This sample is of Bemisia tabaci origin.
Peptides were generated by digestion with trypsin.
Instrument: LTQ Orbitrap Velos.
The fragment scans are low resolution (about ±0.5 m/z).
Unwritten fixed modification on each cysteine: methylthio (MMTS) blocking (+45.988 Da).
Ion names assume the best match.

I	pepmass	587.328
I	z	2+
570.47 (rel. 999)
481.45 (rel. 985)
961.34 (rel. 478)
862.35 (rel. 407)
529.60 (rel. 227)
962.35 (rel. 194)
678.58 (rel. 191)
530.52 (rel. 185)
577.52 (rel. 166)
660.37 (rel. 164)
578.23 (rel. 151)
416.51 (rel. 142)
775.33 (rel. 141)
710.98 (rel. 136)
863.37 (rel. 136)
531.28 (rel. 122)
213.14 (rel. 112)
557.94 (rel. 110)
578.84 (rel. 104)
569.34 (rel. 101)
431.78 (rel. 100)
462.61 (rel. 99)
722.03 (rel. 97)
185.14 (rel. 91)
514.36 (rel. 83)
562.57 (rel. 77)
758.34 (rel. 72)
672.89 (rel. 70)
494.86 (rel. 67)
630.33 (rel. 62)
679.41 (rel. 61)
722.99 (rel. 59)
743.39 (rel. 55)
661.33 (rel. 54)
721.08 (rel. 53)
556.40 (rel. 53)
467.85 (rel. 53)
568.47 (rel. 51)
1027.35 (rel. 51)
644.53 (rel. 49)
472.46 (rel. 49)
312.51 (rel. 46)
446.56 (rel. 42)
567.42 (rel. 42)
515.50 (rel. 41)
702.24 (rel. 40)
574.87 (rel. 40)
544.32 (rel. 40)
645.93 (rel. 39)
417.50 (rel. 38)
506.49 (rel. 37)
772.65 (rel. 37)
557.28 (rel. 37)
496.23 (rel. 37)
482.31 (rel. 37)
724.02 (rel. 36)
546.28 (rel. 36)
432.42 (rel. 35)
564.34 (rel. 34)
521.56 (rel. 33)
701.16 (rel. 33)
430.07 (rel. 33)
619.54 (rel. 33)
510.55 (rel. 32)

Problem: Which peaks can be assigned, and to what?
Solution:
ion	m/z
y4	531.28
y5 +E	660.37
y6 +D	775.33
y7 +S	862.35
y7(2+)	431.78
y8 +V	961.34
y8(2+)	481.45
b2 +LV	213.14
b5-H2O	496.23
a2	185.14
p-H2O(2+)	578.23
y5 M+1	661.33
y7 M+1	863.37
y8 M+1	962.35

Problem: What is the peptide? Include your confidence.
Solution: LVVSDEDIRK
How sure: 99%

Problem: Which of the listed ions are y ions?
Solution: y4, y5, y6, y7 and y8.

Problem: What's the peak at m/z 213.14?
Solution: m/z: 213.14 | Ion: b2 | Description: the first 2 residues (LV), charge 1+